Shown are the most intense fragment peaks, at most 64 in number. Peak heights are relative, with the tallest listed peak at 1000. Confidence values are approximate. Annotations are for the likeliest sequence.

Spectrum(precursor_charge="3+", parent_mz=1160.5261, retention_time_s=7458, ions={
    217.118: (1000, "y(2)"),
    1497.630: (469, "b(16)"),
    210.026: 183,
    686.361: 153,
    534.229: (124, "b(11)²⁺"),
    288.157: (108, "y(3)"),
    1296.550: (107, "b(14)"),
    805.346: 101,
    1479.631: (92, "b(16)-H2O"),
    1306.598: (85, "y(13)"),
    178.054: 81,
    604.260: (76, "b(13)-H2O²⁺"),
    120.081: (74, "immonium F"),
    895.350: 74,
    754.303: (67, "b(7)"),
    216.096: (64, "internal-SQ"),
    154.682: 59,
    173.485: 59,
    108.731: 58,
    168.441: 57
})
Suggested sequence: HSQEQGSGGQASAASNPPSFFTTPTSDGAFELAPT
Confidence in the match: weak, 60%
Precursor neutral mass: 3478.556 Da

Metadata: The analysed material came from Homo sapiens. Digestion was done with trypsin. Acquired with HCD fragmentation.